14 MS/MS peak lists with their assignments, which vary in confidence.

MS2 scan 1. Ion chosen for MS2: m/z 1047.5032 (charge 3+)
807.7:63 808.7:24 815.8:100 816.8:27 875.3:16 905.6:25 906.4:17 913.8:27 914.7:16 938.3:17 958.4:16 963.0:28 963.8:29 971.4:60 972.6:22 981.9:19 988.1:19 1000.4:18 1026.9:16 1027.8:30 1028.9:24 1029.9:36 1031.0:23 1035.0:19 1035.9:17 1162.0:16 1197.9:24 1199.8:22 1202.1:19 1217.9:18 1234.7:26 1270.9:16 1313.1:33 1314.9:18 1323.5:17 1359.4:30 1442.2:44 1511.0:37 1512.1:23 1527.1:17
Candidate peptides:
1. LWAVIADEMGLDPVPFDGESFN(+0.98)LESLM(+15.99)K, probability 0.40
2. LWAVIADEMGLDPVPFDGESFNLESLM(+15.99)K at M+1, probability 0.05
Identified fragments (first sequence): y14++ 815.8, y17++ 971.4, b9 1029.9, b9 iso1 1031.0, b11 1199.8, b12 1314.9, b14 1511.0, b14 iso1 1512.1

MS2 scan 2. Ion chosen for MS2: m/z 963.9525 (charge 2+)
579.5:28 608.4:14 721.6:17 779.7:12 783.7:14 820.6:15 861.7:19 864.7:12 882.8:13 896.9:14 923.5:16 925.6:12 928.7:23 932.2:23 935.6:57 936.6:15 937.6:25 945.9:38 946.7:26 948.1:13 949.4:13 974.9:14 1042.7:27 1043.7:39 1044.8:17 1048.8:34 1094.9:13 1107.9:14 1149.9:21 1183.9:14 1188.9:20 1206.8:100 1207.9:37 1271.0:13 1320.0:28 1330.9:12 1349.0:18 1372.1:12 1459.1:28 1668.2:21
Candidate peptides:
1. IW(+31.99)M(+15.99)ELGTLDQISESEK, probability 0.40
Identified fragments: y5 579.5, b4 608.4, b5 721.6, y7 820.6, b7-H2O 861.7, y8 935.6, y8 iso1 936.6, y9 1048.8, b9 1107.9, y10 1149.9, y11-H2O 1188.9, y11 1206.8, y11 iso1 1207.9, y12 1320.0, b11-H2O 1330.9, b11 1349.0

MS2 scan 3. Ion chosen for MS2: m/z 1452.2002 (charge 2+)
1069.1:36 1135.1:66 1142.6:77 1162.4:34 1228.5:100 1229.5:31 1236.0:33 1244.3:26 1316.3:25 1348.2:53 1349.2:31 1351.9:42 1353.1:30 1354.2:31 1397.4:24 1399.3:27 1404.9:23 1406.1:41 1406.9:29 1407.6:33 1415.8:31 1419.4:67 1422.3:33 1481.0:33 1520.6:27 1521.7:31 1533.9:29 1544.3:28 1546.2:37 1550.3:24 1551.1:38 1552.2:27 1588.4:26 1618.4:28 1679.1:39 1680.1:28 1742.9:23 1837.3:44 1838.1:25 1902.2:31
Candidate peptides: unknown

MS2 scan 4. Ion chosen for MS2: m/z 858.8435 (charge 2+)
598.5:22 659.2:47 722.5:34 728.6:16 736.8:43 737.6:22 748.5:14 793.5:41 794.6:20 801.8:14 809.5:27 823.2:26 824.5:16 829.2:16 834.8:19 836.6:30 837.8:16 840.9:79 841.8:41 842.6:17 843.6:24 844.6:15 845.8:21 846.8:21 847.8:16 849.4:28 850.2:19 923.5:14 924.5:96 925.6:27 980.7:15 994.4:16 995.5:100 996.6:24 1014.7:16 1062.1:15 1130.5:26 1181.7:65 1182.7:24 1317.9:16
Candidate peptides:
1. LMYQWAN(+0.98)SDDDDSR, probability 0.90
Identified fragments: b5 or y6 722.5, y12++ 736.8, b6 793.5, b6 iso1 794.6, y7 809.5, y8 924.5, y8 iso1 925.6, y9 995.5, y9 iso1 996.6, y10 1181.7, y10 iso1 1182.7

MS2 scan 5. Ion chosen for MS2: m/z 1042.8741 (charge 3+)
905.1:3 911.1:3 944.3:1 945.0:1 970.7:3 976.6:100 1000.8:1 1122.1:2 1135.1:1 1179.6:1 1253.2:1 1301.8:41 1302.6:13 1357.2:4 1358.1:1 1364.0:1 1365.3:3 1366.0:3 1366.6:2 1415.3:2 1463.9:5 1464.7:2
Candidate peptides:
1. SLPVQPFDLEIGSEIHPETN(+0.98)LSLEGLYK, probability 0.60
Identified fragments: y24+++ 911.1, y26+++ 976.6, y20++ 1122.1, y23++ 1301.8, y24++ 1366.0, y26++ 1463.9

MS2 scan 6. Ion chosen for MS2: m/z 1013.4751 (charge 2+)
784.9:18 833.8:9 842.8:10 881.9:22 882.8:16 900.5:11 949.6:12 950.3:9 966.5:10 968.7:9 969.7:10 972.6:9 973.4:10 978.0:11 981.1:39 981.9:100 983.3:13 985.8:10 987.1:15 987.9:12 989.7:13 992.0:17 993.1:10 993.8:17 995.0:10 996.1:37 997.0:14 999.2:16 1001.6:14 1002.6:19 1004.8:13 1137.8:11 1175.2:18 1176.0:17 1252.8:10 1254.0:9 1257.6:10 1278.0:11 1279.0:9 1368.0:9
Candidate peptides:
1. NLDDSIDDETLKQEFSR at M+1, probability 0.65
Identified fragments: y10 1252.8, y10 iso1 1254.0

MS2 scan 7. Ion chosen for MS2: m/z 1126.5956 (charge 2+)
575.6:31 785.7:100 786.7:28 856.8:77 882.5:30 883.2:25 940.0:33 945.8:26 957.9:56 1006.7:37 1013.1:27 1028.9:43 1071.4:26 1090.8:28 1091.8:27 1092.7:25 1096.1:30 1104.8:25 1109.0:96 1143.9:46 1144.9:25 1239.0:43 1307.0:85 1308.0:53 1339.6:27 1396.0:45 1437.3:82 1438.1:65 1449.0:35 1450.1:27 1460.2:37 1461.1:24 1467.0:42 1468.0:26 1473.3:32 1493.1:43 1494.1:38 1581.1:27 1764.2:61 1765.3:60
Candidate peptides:
1. LLFNPSSWYDATAPLPIAFK at M+1, probability 0.99
Identified fragments: y5 575.6, y7 785.7, y7 iso1 786.7, y8 856.8, b8 945.8, y9 957.9, y18++ 1013.1, y10 1028.9, b9-H2O 1090.8, b9 1109.0, y11 1143.9, y11 iso1 1144.9, y12 1307.0, y12 iso1 1308.0, b12 1396.0, b13-H2O 1449.0, b13-H2O iso1 1450.1, b13 1467.0, b13 iso1 1468.0, y13 1493.1, y13 iso1 1494.1, y16 1764.2, y16 iso1 1765.3

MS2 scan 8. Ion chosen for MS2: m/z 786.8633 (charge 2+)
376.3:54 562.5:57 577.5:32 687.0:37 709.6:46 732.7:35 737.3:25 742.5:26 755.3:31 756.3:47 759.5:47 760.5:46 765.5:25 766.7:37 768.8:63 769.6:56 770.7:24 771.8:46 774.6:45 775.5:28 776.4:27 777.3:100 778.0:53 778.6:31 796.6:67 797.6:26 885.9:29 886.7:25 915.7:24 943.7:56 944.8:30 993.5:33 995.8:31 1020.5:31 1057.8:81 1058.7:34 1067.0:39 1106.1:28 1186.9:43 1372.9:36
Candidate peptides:
1. SIDAENFSFSVN(+0.98)GGK, probability 0.95
Identified fragments: y4 376.3, y6 562.5, y13++ 687.0, y7 709.6, b7-H2O 759.5, prec-H2O++ 778.0, y8 796.6, y8 iso1 797.6, y9 943.7, y9 iso1 944.8, y10 1057.8, y10 iso1 1058.7, y11 1186.9, y13 1372.9

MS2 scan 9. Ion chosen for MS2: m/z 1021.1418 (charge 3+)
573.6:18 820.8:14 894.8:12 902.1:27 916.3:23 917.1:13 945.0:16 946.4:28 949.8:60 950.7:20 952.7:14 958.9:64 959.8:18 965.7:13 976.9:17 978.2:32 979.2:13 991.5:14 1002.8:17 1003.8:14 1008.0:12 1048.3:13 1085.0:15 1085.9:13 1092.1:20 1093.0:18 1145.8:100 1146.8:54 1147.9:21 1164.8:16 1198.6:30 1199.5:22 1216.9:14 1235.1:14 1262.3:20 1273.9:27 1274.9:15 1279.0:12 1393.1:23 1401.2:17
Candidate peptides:
1. FHDVGQFWFLDTM(+15.99)FGAPVENLSNMNK at M+1, probability 0.80
2. FHDVGQ(+0.98)FWFLDTM(+15.99)FGAPVENLSNMNK, probability 0.05
Identified fragments (first sequence): y10++ 573.6, y7 820.8, b14++ 894.8, y8 949.8, y8 iso1 950.7, b16++ 958.9, y10 1145.8, y10 iso1 1146.8, b9 1164.8, y11 1216.9, b21++ 1235.1, y12 1273.9, y12 iso1 1274.9

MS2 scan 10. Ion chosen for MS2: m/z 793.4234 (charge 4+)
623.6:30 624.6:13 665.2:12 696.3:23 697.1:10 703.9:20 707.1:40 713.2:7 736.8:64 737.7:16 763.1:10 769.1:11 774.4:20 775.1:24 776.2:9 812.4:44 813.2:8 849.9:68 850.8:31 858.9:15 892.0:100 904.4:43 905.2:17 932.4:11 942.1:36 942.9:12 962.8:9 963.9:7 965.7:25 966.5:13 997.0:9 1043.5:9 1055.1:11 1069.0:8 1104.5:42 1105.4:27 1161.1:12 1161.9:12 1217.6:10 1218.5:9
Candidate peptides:
1. IPAIVDPN(+0.98)GPDGKPMNVFESGAILLYLAEK at M+1, probability 0.70
2. IPAIVDPNGPDGKPMN(+0.98)VFESGAILLYLAEK at M+1, probability 0.15
Identified fragments (first sequence): y5 623.6, y5 iso1 624.6, y6 736.8, y6 iso1 737.7, y7 849.9, y7 iso1 850.8, y8 962.8, b22++ 1104.5

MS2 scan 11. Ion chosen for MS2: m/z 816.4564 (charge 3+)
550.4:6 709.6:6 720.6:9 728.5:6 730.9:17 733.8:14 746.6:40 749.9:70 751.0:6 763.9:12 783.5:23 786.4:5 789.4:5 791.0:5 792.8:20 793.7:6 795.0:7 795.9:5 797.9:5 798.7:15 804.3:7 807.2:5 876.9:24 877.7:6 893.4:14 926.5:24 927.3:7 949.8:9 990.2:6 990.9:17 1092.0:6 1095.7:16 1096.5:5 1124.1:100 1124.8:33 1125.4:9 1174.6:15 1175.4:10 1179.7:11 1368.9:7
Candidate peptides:
1. VTGPLQ(+0.98)VILFEGWM(+15.99)LGFKPLGK, probability 0.60
2. VTGPLQVILFEGWM(+15.99)LGFKPLGK at M+1, probability 0.20
Identified fragments (first sequence): y7-H2O 728.5, y19+++ 730.9, y7 746.6, y20+++ 749.9, y13++ 763.9, y21+++ 783.5, b14++ 795.0, y15++ 876.9, y16++ 926.5, y17++ 990.9, y19++ 1095.7, y20++ 1124.1, y21++ or y10-H2O 1174.6

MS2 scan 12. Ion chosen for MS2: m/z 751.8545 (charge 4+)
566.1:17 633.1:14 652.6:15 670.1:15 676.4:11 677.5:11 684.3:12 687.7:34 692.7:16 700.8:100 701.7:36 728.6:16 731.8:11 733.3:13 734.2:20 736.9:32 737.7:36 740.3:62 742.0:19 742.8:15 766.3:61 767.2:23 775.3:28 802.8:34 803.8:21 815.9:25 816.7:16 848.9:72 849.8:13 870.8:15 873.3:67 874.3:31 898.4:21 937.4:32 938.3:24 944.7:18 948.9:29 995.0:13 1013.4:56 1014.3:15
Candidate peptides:
1. HYVGPFDQWQDVMPAEVPFREDSPR at M+2, probability 0.80
Identified fragments: b9++ 566.1, y12++ 700.8, b12++ 736.9, y13++ 766.3, b13++ 802.8, y14++ 815.9, y15++ 873.3, y16++ 937.4, b8 944.7

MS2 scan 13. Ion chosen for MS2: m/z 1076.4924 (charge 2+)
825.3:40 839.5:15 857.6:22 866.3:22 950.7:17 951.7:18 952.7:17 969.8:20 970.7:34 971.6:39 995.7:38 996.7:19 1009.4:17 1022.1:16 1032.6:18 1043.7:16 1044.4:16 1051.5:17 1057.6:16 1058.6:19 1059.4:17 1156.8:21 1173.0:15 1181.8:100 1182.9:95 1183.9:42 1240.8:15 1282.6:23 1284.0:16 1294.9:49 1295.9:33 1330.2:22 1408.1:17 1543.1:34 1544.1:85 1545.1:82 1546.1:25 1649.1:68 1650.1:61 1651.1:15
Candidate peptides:
1. NSDADPGSIIWSSEAMDLDK at M+1, probability 0.65
Identified fragments: y15++ 825.3, b9-H2O 839.5, b9 857.6, b10 970.7, y9 995.7, y9 iso1 996.7, b11 1156.8, y10 1181.8, y11 1294.9, y11 iso1 1295.9, y12 1408.1, y15 1649.1, y15 iso1 1650.1

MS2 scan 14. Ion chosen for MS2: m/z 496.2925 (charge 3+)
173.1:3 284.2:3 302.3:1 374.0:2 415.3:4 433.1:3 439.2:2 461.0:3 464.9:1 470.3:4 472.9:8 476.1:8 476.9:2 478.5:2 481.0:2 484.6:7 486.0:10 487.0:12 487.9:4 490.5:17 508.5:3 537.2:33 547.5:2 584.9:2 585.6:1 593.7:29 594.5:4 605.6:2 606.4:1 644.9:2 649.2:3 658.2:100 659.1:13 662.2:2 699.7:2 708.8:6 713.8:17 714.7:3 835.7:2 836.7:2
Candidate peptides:
1. ATELGLQVKPW(+3.99)IK, probability 0.85
Identified fragments: b2 173.1, b4 415.3, y12+++ 472.9, prec-H2O+++ 490.5, y8++ 508.5, y9++ 537.2, y4 547.5, y10++ 593.7, b11-H2O++ 605.6, y11-H2O++ 649.2, y11++ 658.2, y12++ 708.8

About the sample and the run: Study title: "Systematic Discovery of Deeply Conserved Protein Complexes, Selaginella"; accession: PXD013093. The sample analysed here came from Selaginella moellendorffii. Enzymatic digestion was performed using trypsin. Analysis was carried out on Orbitrap Fusion Lumos. MS2 resolution: low (0.5 m/z tolerance).